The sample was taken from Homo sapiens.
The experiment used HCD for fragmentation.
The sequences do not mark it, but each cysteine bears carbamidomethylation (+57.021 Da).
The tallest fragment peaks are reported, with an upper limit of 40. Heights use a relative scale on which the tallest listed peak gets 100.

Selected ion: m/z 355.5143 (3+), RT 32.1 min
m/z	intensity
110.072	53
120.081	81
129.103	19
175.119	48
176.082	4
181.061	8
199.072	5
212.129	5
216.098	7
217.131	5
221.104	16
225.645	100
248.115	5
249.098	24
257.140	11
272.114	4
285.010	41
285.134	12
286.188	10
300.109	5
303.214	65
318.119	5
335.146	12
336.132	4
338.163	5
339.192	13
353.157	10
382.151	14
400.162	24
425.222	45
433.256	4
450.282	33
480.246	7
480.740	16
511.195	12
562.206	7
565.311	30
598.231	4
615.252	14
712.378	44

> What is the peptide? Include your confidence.
- SQHFDFKR, probability 0.99

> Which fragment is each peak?
immonium H at 110.07, immonium F at 120.08, y1 at 175.12, b2-NH3 at 199.07, b2 at 216.10, y3-NH3++ at 217.13, y3++ at 225.65, int. HF-CO at 257.14, int. HF at 285.13, y2-NH3 at 286.19, y2 at 303.21, b3-H2O at 335.15, b3-NH3 at 336.13, b3 at 353.16, int. HFD at 400.16, y6++ at 425.22, y3-NH3 at 433.26, y3 at 450.28, y7-H2O++ at 480.25, y7-NH3++ at 480.74, y4 at 565.31, b5-NH3 at 598.23, b5 at 615.25, y5 at 712.38

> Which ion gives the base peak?
Identity of m/z 225.645: y3++ - the last 3 residues (FKR), charge 2+.